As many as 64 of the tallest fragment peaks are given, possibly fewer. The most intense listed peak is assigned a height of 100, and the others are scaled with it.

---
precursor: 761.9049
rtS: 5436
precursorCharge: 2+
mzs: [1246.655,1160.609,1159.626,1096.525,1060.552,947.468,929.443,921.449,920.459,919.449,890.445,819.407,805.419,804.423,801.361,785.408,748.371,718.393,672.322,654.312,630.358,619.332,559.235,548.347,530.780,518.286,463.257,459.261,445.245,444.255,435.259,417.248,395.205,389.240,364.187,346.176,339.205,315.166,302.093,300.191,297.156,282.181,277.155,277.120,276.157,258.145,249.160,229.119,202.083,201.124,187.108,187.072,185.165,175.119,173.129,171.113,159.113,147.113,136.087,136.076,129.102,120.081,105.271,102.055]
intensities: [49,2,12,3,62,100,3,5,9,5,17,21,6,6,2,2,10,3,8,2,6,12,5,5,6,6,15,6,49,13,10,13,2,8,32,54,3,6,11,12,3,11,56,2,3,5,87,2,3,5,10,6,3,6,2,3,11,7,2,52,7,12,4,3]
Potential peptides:
#1 YLSVIGAAETEIEK (0.99)
Calculated mass: 1521.7926 Da | Error: +1.7 ppm | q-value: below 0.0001 | Protein's organism: Arabidopsis thaliana | Order not shown by the fragments: Y1-L2
Interpreted peaks: 102.055 [immonium E], 129.102 [y(1)-H2O], 136.076 [immonium Y], 147.113 [y(1)], 159.113 [int. SV-CO], 171.113 [int. IG], 173.129 [int. LS-CO], 187.108 [int. SV], 201.124 [int. LS], 249.160 [a(2)], 258.145 [y(2)-H2O], 276.157 [y(2)], 277.155 [b(2)], 282.181 [int. LSV-H2O], 300.191 [int. LSV], 346.176 [b(3)-H2O], 364.187 [b(3)], 389.240 [y(3)], 435.259 [a(4)], 445.245 [b(4)-H2O], 463.257 [b(4)], 518.286 [y(4)], 530.780 [y(10)^2+], 619.332 [y(5)], 748.371 [y(6)], 819.407 [y(7)], 890.445 [y(8)], 947.468 [y(9)], 1060.552 [y(10)], 1159.626 [y(11)], 1246.655 [y(12)]

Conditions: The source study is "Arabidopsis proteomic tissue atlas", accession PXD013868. The biological material was derived from Arabidopsis thaliana. Experimental condition: strain: Columbia-0; genotype: wild type. Proteins were proteolysed with trypsin. Which instrument and fragmentation? Q Exactive HF and HCD.